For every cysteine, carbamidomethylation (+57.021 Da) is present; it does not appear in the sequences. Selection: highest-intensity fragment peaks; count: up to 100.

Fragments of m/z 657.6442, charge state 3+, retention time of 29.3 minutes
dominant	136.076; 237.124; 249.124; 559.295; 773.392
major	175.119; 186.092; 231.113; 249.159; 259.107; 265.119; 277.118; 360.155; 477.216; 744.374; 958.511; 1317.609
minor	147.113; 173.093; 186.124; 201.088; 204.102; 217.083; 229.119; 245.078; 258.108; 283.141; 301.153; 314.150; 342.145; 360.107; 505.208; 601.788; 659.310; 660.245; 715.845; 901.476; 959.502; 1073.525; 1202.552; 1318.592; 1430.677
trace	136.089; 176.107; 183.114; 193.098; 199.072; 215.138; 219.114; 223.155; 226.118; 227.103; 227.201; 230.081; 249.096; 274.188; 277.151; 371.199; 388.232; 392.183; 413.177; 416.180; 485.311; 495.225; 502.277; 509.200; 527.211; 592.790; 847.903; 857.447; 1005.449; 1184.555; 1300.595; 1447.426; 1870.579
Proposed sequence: EFTYIDEDGKDVGNNVR
Certainty: 99%
Elemental formula: C84H127N23O32
Calculated mass: 1969.9017 Da
Precursor mass error: +4.6 ppm
Intensity explained: 67%
Bonds covered: 13 of 16
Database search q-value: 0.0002
From protein: ENTH domain-containing protein (SMACR_03415, A0A8S8ZF98)
Organism: Sordaria macrospora
Measured neutral mass: 1969.911 Da
Residues the ladder does not order: E1-F2, T3-Y4, D11-V12
Assignments:
- 136.08: imm(Y)
- 175.12: y1
- 186.12: internal-GK
- 217.08: internal-DE-CO
- 229.12: internal-ID
- 237.12: internal-TY-CO
- 245.08: internal-DE
- 249.12: a2
- 259.11: b2-H2O
- 265.12: internal-TY
- 274.19: y2
- 277.12: b2
- 301.15: internal-DGK
- 360.16: b3-H2O
- 371.20: y3-NH3
- 388.23: y3
- 392.18: internal-YID
- 416.18: internal-DGKD
- 502.28: y4
- 559.30: y5
- 592.79: y11-H2O++
- 601.79: y11++
- 659.31: y12++
- 715.85: y13++
- 773.39: y7
- 847.90: y15++
- 901.48: y8
- 958.51: y9
- 1073.53: y10
- 1184.56: y11-H2O
- 1300.60: y12-NH3
- 1317.61: y12
- 1430.68: y13

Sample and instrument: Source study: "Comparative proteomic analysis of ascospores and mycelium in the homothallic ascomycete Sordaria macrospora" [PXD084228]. This sample is of Sordaria macrospora origin. Experimental condition: genotype: wild type; medium: SWG medium. Enzyme: trypsin. Acquired on Q Exactive HF with HCD.